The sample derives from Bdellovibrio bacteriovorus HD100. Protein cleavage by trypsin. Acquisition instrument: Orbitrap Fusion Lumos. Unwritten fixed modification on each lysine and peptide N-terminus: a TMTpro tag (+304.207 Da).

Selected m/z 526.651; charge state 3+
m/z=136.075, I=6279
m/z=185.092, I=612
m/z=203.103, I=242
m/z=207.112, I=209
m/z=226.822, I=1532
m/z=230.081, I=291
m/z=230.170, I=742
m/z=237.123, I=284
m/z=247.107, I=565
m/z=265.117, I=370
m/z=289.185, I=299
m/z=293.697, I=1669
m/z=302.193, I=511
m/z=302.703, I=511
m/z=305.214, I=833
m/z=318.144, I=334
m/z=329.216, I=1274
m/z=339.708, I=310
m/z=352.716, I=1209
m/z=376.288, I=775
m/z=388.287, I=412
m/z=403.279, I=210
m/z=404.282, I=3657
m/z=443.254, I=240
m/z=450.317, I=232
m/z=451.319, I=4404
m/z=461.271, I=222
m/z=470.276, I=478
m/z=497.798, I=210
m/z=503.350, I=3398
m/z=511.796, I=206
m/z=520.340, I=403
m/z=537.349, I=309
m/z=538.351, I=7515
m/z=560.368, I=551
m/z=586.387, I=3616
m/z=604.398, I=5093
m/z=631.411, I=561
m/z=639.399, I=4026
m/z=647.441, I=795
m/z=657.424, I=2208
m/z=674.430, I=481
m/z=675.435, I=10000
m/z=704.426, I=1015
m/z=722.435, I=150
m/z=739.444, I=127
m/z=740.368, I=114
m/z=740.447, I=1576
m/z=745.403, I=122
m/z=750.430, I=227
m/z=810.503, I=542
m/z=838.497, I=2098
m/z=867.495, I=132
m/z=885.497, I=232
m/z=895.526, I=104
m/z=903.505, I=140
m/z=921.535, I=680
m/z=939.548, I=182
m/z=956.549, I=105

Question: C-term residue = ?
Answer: K, lysine.

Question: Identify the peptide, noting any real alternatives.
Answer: VVTAYTTSK
Confidence: high

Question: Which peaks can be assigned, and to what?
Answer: b4 = 675.435; y2 = 538.351; immonium Y = 136.075; b3 = 604.398; y1 = 451.319; y3 = 639.399; b1 = 404.282; b3-H2O = 586.387; b2 = 503.350; b4-H2O = 657.424; b5 = 838.497; y4 = 740.447; cleaved tag = 305.214; a4 = 647.441; a1 = 376.288; b6-H2O = 921.535; internal-TT-H2O = 185.092; internal-YT-H2O = 247.107; a5 = 810.503; y2-H2O = 520.340; internal-YT = 265.117; internal-YT-CO = 237.123; internal-TT = 203.103; y5-H2O 2+ = 443.254; y5-H2O = 885.497; b6 = 939.548; y4-H2O = 722.435; y5 = 903.505

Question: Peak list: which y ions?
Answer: y1, y2, y3, y4 and y5.

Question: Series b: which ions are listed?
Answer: b1, b2, b3, b4, b5 and b6.

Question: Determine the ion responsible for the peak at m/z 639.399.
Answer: mz=639.399; ion=y3; description=the last 3 residues (TSK), charge 1+

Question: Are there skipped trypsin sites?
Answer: None were missed.